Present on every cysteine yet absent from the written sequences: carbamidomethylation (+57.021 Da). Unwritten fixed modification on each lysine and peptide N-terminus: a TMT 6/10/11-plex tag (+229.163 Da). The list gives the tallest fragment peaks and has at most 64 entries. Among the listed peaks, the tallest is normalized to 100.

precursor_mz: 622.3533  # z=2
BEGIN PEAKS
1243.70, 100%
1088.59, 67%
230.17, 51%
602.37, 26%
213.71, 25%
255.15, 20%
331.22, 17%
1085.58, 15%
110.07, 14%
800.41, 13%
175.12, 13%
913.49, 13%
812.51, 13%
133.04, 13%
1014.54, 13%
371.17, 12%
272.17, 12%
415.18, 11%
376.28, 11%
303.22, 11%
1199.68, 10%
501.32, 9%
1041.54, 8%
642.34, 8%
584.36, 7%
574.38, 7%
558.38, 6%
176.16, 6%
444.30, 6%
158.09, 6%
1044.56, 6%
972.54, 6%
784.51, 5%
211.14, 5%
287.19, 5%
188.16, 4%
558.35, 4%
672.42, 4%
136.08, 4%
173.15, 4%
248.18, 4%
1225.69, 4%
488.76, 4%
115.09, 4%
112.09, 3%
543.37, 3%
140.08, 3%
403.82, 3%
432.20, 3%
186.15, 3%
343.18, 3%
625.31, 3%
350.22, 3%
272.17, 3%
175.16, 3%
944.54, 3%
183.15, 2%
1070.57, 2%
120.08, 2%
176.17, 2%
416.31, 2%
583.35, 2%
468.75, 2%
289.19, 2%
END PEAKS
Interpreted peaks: y1 +R 175.12, y2 +P 272.17, y3 +C 432.20, y5 +PL 642.34, y7 +GT 800.41, y8 +L 913.49, b1 +T 331.22, b2 +L 444.30, b3 +G 501.32, b4 +T 602.37, b6 +PL 812.51, b7 +C 972.54, y1-17 158.09, y2-17 255.15, y3-17 415.18, y5-17 625.31, b4-18 584.36, a1 303.22, a2 416.31, a4 574.38, a6 784.51, a7 944.54, precursor 1243.70, int PLC 371.17, immonium R-17 112.09, immonium C(cam) 133.04, whole tag 230.17
ID: TLGTPLCPR (0.99)
Error: -3.0 ppm; Taxon: Homo sapiens; Measured neutral mass: 1242.692 Da; Residues the ladder does not order: P5-L6

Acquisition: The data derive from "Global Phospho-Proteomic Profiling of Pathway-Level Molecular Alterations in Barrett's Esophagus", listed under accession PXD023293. This one is from Homo sapiens. Digested with trypsin. Spectra were acquired on Q Exactive HF-X. The software merged each recognised isotope cluster into one peak at charge 1.